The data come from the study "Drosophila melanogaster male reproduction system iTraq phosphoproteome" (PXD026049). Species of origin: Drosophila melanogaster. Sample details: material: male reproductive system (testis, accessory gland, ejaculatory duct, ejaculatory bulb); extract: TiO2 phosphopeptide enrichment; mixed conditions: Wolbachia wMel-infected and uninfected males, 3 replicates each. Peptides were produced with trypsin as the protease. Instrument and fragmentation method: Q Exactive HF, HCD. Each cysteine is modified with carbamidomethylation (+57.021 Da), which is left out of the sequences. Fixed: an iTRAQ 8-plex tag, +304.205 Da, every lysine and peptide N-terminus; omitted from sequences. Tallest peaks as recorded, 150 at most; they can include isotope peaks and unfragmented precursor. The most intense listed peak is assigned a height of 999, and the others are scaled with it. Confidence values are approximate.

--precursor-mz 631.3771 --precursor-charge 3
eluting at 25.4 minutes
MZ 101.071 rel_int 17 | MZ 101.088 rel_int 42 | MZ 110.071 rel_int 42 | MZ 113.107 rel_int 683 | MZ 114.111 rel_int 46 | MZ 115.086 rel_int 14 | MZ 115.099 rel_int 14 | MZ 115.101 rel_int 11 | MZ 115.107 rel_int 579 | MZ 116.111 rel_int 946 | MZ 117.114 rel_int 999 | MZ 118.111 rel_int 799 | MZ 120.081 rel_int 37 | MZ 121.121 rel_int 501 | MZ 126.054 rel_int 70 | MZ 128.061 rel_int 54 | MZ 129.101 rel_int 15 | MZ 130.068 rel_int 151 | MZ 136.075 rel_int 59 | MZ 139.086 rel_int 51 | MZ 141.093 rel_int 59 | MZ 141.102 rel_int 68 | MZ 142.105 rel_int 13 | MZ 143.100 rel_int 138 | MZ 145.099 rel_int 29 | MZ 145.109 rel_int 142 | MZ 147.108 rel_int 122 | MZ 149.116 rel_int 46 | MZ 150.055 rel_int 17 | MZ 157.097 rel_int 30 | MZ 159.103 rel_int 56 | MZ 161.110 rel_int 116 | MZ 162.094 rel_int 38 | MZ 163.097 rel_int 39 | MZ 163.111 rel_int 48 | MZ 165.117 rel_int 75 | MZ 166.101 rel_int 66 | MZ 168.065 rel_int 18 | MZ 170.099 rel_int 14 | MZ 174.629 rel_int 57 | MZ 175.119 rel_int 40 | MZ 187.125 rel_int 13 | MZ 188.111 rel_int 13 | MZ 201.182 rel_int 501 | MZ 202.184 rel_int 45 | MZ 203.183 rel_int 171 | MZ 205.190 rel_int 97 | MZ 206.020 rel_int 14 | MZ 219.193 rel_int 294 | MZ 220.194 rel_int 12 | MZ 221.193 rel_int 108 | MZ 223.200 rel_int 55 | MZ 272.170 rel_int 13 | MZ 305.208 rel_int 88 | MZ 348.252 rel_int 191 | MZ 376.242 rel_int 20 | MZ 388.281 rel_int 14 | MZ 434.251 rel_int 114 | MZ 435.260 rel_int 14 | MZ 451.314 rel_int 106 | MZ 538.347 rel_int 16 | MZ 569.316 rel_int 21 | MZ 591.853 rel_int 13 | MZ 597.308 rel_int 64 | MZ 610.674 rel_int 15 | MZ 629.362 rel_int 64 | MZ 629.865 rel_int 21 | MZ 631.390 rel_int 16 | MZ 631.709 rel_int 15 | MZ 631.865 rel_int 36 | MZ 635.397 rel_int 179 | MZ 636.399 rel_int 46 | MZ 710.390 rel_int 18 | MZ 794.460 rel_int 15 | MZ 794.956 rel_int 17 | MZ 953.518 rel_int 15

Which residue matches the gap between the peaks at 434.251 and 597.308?
A gap of 163.057 fits tyrosine (Y), residue mass 163.063.

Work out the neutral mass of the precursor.
1891.109 Da, calculated as (m/z − 1.00728) × 3.

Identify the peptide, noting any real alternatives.
EYIKDPSK - almost certain

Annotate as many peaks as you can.
451.314 y1+, 538.347 y2+, 635.397 y3+, 434.251 b1+, 597.308 b2+, 710.390 b3+, 629.362 b5++, 569.316 a2+, 136.075 imm Y, 305.208 tag ion, 113.107 tag reporter, 114.111 tag reporter, 115.107 tag reporter, 116.111 tag reporter, 117.114 tag reporter, 118.111 tag reporter, 121.121 tag reporter, 629.865 b5++ isotope, 636.399 y3+ isotope

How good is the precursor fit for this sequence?
We calculate m/z 631.3800, so the error is -4.7 ppm.

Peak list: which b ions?
b1, b2, b3 and b5.

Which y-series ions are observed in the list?
y1, y2 and y3.